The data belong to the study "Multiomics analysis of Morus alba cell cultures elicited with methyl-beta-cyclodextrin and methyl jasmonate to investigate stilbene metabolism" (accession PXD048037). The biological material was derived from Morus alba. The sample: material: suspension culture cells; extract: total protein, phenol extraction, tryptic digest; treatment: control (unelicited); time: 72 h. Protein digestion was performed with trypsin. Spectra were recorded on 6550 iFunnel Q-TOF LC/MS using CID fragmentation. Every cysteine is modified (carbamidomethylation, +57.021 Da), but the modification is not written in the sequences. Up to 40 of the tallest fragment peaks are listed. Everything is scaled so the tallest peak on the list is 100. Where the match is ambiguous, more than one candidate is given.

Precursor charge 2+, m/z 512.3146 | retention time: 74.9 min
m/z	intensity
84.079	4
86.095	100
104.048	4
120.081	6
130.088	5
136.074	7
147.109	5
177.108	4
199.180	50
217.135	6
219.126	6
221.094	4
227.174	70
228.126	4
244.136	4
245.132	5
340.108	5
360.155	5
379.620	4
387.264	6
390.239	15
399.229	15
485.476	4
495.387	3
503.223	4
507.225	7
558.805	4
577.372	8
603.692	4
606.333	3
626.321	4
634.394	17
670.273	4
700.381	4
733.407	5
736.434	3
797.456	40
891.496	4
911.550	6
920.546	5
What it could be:
1. LLYGFLAVK 0.90
Modified residues: none; Matched intensity: 73%; Bonds covered: 3 of 8; Protein: Uncharacterized protein (L484_013084, W9RQ59); Protein positions: 424-432; Neutral mass: 1022.615 Da; Residues whose order the peaks leave open: F5-K9
Annotation:
Imm-L/I 86.10
Imm-F 120.08
y1-NH3 130.09
Imm-Y 136.07
a2 199.18
internal-YG 221.09
b2 227.17
b3 390.24
y7²⁺ 399.23
y5 577.37
y6 634.39
y7 797.46